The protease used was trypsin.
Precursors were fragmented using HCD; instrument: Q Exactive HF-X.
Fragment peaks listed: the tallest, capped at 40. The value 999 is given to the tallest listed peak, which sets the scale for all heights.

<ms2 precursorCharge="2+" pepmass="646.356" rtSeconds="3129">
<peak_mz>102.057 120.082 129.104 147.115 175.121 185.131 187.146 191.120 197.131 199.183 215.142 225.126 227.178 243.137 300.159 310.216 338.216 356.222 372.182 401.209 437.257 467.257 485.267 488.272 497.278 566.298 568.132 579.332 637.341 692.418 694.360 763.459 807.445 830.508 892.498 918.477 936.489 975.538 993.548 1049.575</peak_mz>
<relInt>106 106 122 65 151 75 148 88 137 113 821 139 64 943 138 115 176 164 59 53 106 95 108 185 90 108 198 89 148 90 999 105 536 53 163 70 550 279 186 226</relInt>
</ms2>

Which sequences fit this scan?
ELIELGAEVYR
Certainty: 99%

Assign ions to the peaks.
ion	m/z
y1	175.121
y3	437.257
y4	566.298
y5	637.341
y6	694.360
y7	807.445
y8	936.489
y9	1049.575
b2	243.137
b3	356.222
b4	485.267
y8-18	918.477
b2-18	225.126
b4-18	467.257
a1	102.057
a2	215.142
int. LI-28	199.183
int. LI	227.178
int. ELG	300.159

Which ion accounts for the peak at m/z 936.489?
The identity of the m/z 936.489 peak is y8: the last 8 residues (ELGAEVYR), charge 1+.